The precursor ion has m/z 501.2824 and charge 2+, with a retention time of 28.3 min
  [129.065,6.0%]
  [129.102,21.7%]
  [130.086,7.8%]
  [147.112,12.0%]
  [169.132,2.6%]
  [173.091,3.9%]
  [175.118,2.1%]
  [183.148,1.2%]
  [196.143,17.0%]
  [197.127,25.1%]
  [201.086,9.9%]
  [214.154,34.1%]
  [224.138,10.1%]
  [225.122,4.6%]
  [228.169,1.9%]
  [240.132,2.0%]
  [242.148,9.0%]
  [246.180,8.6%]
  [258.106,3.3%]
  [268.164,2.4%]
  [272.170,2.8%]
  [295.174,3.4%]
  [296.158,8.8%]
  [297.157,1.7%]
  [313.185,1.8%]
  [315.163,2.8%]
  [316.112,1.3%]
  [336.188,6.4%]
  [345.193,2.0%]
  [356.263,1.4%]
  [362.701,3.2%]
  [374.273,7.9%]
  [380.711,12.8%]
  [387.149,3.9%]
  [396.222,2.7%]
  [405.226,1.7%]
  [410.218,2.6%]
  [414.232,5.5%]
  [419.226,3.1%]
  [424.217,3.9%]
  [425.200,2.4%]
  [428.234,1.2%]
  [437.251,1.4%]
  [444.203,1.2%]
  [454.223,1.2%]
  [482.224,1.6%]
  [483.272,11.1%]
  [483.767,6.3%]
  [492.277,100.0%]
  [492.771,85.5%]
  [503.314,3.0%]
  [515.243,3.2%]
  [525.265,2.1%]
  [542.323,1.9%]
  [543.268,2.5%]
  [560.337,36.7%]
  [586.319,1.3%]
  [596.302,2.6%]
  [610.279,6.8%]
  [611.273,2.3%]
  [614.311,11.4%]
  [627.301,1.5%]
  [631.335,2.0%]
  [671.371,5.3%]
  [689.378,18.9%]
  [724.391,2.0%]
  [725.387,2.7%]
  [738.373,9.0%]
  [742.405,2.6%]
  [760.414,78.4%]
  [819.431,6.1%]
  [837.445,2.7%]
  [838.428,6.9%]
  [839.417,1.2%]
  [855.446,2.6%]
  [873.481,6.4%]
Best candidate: QIAEGEKVK (99%)
Modified residues: none | Bonds covered: 8 of 8 | Protein match: Flotillin-2 (FLOT2, Q14254) | Residues: 299-307 | Species: Homo sapiens | Neutral mass: 1000.550 Da | Order not fixed by the main ion series: none
Marked peaks: 492.277 [p-H2O++], 492.771 [p-NH3++], 760.414 [y7], 560.337 [y5], 214.154 [a2], 129.102 [y1-H2O], 689.378 [y6], 380.711 [y7++], 147.112 [y1], 224.138 [b2-H2O], 201.086 [AE internal], 242.148 [b2], 738.373 [b7-H2O], 296.158 [b3-NH3], 246.180 [y2], 374.273 [y3], 130.086 [y1-NH3], 838.428 [b8-NH3], 610.279 [b6-H2O], 336.188 [y6-H2O++], 414.232 [GEKV internal], 671.371 [y6-H2O], 225.122 [b2-NH3], 173.091 [AE-CO internal], 424.217 [b4-H2O], 387.149 [AEGE internal], 295.174 [b3-H2O], 258.106 [AEG internal], 419.226 [b8-H2O++], 503.314 [y4], 315.163 [GEK internal], 837.445 [b8-H2O], 855.446 [b8], 742.405 [y7-H2O], 425.200 [b4-NH3], 345.193 [y6++], 542.323 [y5-H2O], 228.169 [y2-H2O], 313.185 [b3], 482.224 [b5-NH3], 437.251 [y8++], 356.263 [y3-H2O], 316.112 [EGE internal], 444.203 [EGEK internal]

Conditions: Sample source (organism): Homo sapiens. Peptides were fragmented with HCD.